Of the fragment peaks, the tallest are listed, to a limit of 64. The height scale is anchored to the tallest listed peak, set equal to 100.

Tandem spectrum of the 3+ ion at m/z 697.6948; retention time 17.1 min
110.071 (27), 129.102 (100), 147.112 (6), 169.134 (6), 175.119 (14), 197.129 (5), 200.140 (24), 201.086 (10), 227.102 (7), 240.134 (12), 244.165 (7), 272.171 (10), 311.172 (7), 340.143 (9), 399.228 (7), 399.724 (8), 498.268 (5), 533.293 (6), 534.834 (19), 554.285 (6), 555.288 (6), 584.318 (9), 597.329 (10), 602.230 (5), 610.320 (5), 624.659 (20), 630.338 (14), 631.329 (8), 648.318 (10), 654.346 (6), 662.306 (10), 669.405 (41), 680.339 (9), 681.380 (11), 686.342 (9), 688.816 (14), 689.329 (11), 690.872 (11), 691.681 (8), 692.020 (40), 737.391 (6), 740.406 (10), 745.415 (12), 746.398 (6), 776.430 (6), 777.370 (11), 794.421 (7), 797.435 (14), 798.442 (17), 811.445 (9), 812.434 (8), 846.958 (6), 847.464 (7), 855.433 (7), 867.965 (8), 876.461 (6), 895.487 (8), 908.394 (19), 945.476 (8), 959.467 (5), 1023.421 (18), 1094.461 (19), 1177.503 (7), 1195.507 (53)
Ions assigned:
175.119: y1 +R
681.380: y11^2
745.415: y12^2 +Q
876.461: y14^2 +FD
340.143: b3 +MAH
602.230: b5 +FD
794.421: y13-NH3^2
867.965: y14-NH3^2
691.681: p-H2O^3
692.020: p-NH3^3
110.071: immonium H
Top candidate: MAHFDQERIPERVVHAR
Conf.: 90%
Modifications: none | Molecular formula: C90H143N31O25S | Error: +1.6 ppm | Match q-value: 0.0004 | Source protein: Catalase (Amuc_2070, B2UPA8) | Organism: Akkermansia muciniphila | Precursor neutral mass: 2090.063 Da

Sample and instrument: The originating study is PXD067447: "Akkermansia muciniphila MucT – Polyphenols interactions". Species: Akkermansia muciniphila ATCC BAA-835. Recorded for this sample: strain: MucT (ATCC BAA-835); material: cells; medium: basal medium; treatment: vehicle control; time: 21 h. The proteins underwent trypsin digestion. Spectra from Orbitrap Exploris 480, fragmentation method HCD.